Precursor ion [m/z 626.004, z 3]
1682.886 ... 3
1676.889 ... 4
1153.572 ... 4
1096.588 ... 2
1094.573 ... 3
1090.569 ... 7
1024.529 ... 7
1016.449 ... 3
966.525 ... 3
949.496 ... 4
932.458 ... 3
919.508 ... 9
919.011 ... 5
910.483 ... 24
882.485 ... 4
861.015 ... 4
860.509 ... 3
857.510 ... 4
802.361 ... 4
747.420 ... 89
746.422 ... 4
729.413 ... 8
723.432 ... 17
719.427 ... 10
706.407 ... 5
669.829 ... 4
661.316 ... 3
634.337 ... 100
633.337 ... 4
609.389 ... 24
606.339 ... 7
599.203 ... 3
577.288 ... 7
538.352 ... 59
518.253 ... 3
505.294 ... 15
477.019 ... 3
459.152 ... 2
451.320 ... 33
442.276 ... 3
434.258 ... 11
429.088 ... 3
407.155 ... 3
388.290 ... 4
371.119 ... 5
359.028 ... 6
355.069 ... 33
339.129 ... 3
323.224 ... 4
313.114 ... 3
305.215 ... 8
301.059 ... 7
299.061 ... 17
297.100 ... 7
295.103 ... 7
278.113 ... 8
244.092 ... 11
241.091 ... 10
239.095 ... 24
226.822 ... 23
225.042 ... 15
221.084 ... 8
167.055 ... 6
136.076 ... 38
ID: [TMTpro]-EAEIYNENASK[TMTpro]
Reliability: 99%
Modifications: a TMTpro tag on the N-terminus and a TMTpro tag on K11
Explained intensity: 64%
Bond coverage: 10 of 10
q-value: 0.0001
Assignments: 136.076 (imm(Y)) | 244.092 (int(NE)) | 278.113 (int(YN)) | 305.215 (tag ion) | 407.155 (int(YNE)) | 434.258 (b1) | 451.320 (y1) | 505.294 (b2) | 538.352 (y2) | 606.339 (a3) | 609.389 (y3) | 634.337 (b3) | 706.407 (y4-NH3) | 719.427 (a4) | 723.432 (y4) | 729.413 (b4-H2O) | 747.420 (b4) | 882.485 (a5) | 910.483 (b5) | 949.496 (y6-NH3) | 966.525 (y6) | 1024.529 (b6) | 1153.572 (b7)

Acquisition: The digestion used trypsin. MS used: Orbitrap Fusion Lumos.